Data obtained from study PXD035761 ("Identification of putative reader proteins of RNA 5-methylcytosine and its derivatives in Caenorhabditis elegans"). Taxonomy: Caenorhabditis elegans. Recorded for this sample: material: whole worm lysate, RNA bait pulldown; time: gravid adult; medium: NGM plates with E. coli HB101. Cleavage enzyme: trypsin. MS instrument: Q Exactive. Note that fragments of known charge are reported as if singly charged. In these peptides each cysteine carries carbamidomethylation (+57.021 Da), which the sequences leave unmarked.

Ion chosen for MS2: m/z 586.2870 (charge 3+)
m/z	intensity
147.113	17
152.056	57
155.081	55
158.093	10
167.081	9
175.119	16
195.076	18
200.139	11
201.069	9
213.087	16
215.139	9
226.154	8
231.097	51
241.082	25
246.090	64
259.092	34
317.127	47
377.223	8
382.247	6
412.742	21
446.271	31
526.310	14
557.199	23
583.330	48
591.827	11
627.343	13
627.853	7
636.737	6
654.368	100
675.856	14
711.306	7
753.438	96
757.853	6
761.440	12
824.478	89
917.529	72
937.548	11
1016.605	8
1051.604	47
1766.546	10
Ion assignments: 175.119 = y1 +R | 446.271 = y4 +SLA | 583.330 = y5 +H | 654.368 = y6 +A | 753.438 = y7 +V | 377.223 = y7++ | 824.478 = y8 +A | 412.742 = y8++ | 937.548 = y9 +L | 1051.604 = y10 +N | 526.310 = y10++ | 591.827 = y11++ +M | 627.343 = y12++ +A | 259.092 = b2 +EE | 158.093 = y1-NH3 | 675.856 = y13-NH3++ | 241.082 = b2-H2O | 557.199 = b5-H2O | 231.097 = a2 | 246.090 = internal-MN | 317.127 = internal-MNA
Hits:
#1 EEMNAMNLAVAHSLAR [confident, 99%]
Mods: none
Formula: C72H121N23O24S2
Theoretical neutral mass: 1755.8396 Da
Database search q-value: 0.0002
Protein match: Nop domain-containing protein (nol-58, O45012)
Measured neutral mass: 1755.839 Da
Order taken from the database: M3-N4, S13-A15